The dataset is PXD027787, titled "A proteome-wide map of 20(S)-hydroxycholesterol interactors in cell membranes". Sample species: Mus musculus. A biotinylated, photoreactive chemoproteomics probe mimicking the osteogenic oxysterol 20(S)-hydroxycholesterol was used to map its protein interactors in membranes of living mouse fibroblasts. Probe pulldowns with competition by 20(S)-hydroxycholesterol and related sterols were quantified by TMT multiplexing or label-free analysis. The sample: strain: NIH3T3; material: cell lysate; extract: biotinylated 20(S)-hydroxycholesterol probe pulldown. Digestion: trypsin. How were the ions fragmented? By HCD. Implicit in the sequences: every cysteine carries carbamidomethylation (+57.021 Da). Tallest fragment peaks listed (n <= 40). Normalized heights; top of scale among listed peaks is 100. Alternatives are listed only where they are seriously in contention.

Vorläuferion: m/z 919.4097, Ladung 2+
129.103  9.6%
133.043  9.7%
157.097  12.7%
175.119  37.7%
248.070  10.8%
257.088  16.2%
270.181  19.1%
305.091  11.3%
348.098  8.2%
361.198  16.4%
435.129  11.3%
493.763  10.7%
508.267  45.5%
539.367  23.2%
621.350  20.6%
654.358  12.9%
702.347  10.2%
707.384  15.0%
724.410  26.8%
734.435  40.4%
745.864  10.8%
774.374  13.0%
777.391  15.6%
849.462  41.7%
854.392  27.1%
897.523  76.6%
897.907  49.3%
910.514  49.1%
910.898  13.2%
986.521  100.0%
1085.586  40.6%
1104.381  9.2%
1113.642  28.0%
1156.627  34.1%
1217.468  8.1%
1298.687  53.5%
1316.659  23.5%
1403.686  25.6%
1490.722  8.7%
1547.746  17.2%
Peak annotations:
133.043 → C(cam) immonium
175.119 → y1
248.070 → internal SC
305.091 → internal CGS
348.098 → b3
361.198 → y2
435.129 → b4
493.763 → y7 2+
508.267 → y3
621.350 → y4
702.347 → y11 2+
734.435 → y5
745.864 → y12 2+
774.374 → y13 2+
849.462 → y6
854.392 → y14 2+
910.898 → p-NH3 2+
986.521 → y7
1085.586 → y8
1104.381 → b10
1156.627 → y9
1217.468 → b11
1316.659 → y10
1403.686 → y11
1490.722 → y12
1547.746 → y13
Peptide matches:
- [Carbamyl]-SCGSSCAVHDLIFWR (prob. 0.85)
- something unlisted (prob. 0.15)
Matched intensity: 60%
Bonds covered: 14 of 14
Protein: Isoform 3 of Reticulon-3 (Rtn3, Q9ES97-3)
Species: Mus musculus
Measured neutral mass: 1836.805 Da
Order not shown by the fragments: none